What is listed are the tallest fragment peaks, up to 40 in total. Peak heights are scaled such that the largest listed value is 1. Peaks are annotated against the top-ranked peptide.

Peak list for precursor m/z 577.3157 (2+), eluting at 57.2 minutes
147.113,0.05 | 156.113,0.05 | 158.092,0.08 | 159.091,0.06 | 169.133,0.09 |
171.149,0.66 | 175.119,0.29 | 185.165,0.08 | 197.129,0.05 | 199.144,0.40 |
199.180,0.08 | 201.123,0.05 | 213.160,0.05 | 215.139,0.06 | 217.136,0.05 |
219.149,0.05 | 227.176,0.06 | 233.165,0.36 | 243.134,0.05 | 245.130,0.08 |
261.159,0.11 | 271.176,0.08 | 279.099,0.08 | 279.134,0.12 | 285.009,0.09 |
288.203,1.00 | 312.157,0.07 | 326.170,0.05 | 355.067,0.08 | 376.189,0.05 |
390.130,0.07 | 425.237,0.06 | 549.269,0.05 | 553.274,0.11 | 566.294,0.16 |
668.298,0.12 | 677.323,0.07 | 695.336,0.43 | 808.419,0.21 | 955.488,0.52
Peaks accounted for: y1 at 175.119, y2 at 288.203, y4 at 566.294, y5 at 695.336, y6 at 808.419, y7 at 955.488, b2 at 199.144, y1-NH3 at 158.092, y2-NH3 at 271.176, y4-NH3 at 549.269, y5-H2O at 677.323, a2 at 171.149, int. IE-CO at 215.139, int. FI-CO at 233.165, int. IE at 243.134, int. FI at 261.159, int. YD at 279.099
Proposed peptides:
* VVFIEYDLR: 0.99
Molecular formula: C55H84N12O15 | Precursor error: -0.9 ppm | Explained intensity: 74% | Bonds covered: 6 of 8 | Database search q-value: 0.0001 | From protein: NADH-ubiquinone oxidoreductase 40 kDa subunit, mitochondrial (MMYC01_203994, A0A175W471) | Position in protein: 98-106 | Measured neutral mass: 1152.617 Da

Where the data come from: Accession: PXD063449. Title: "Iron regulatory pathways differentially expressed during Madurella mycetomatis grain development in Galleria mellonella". The analysed material came from Madurella mycetomatis. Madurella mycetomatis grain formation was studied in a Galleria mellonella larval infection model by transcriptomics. Sample details: strain: MM55; material: mycelia; treatment: iron limitation; time: 7 days; medium: iron-deplete yeast nitrogen base with glucose and glutamine, pH 6.5; extract: SDS lysate, FASP tryptic digest. Enzyme: trypsin. Acquired on Q Exactive with HCD.